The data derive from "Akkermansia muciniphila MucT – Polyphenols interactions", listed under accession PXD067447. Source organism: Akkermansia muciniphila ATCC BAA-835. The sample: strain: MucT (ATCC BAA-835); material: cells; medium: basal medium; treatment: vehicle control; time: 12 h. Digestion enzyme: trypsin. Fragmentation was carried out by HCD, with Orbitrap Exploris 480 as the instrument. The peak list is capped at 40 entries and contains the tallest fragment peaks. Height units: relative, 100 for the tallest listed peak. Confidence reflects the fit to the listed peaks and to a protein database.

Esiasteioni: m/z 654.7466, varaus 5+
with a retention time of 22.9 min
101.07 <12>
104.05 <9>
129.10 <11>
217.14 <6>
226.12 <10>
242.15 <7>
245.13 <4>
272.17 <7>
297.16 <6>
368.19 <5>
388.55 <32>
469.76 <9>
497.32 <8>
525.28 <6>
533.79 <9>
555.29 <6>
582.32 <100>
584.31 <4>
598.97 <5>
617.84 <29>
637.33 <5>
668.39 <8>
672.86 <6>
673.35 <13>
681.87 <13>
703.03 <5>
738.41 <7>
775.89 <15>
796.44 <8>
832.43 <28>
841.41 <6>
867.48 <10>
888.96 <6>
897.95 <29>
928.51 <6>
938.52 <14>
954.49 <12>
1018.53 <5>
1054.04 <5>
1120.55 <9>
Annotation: 101.07: imm. Q, 104.05: imm. M, 217.14: IM-CO internal, 226.12: PQ internal, 242.15: LQ internal, 245.13: IM internal, 272.17: y2+, 297.16: QAP internal, 368.19: APQA internal, 388.55: y11+++, 469.76: y9++, 497.32: y4+, 525.28: y10-NH3++, 533.79: y10++, 555.29: b15+++, 582.32: y11++, 598.97: b16+++, 617.84: y12++, 668.39: y6+, 673.35: y13-NH3++, 681.87: y13++, 703.03: b19+++, 738.41: y14++, 775.89: b14++, 796.44: y7+, 832.43: b15++, 867.48: y8+, 897.95: b16++, 928.51: b9+, 938.52: y9+, 954.49: b17++, 1018.53: b18++, 1054.04: b19++
Peptide matches:
#1 VTKDGKEAVSKDYEIMLQAPQAAQGNPKPR 90%
Modified residues: none; Calculated mass: 3268.6874 Da; Precursor error: +2.8 ppm; Intensity explained: 91%; Bonds covered: 14 of 29; Source protein: Beta-hexosaminidase Amuc_2136 (Amuc_2136, B2UPR7); Location: 83-112; Protein's organism: Akkermansia muciniphila; Measured neutral mass: 3268.697 Da; Order not fixed by the main ion series: V1-V9, S10-E14, G25-N26, P27-K28, P29-R30